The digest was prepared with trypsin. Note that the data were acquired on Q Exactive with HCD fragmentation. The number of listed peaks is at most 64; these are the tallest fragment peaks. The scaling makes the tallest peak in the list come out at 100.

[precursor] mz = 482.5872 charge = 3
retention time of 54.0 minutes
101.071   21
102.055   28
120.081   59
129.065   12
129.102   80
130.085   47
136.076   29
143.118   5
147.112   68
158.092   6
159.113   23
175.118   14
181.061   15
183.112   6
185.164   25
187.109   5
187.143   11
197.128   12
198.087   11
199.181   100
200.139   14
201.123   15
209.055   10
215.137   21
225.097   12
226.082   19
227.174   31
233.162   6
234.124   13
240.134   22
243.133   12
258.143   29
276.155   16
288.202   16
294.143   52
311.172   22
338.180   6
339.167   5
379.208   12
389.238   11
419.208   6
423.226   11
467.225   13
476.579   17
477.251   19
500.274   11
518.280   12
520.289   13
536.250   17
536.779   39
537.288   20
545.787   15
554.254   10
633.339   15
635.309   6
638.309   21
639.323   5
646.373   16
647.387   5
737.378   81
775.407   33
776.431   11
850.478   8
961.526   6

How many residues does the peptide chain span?
Residue count: 12.

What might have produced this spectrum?
* QNIESVEKEIEK, 99%

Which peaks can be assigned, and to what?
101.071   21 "a1+"
102.055   28 "immonium E"
120.081   59 "?"
129.065   12 "?"
129.102   80 "y1-H2O+"
130.085   47 "y1-NH3+"
136.076   29 "?"
143.118   5 "?"
147.112   68 "y1+"
158.092   6 "?"
159.113   23 "?"
175.118   14 "?"
181.061   15 "?"
183.112   6 "?"
185.164   25 "?"
187.109   5 "?"
187.143   11 "?"
197.128   12 "?"
198.087   11 "?"
199.181   100 "?"
200.139   14 "?"
201.123   15 "?"
209.055   10 "?"
215.137   21 "?"
225.097   12 "b2-H2O+"
226.082   19 "b2-NH3+"
227.174   31 "?"
233.162   6 "?"
234.124   13 "?"
240.134   22 "?"
243.133   12 "?"
258.143   29 "y2-H2O+"
276.155   16 "y2+"
288.202   16 "?"
294.143   52 "?"
311.172   22 "?"
338.180   6 "b3-H2O+"
339.167   5 "b3-NH3+"
379.208   12 "y6-H2O++"
389.238   11 "y3+"
419.208   6 "?"
423.226   11 "?"
467.225   13 "b4-H2O+"
476.579   17 "p-H2O+++"
477.251   19 "?"
500.274   11 "y4-H2O+"
518.280   12 "y4+"
520.289   13 "?"
536.250   17 "?"
536.779   39 "y9-H2O++"
537.288   20 "?"
545.787   15 "y9++"
554.254   10 "b5-H2O+"
633.339   15 "?"
635.309   6 "?"
638.309   21 "?"
639.323   5 "?"
646.373   16 "y5+"
647.387   5 "?"
737.378   81 "?"
775.407   33 "y6+"
776.431   11 "?"
850.478   8 "?"
961.526   6 "y8+"

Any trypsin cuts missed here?
Yes, 1; the enzyme did not cut after K8.

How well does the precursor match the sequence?
The m/z calculates to 482.5876, so the error is -0.8 ppm.

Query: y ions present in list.
y1, y2, y3, y4, y5, y6, y8 and y9.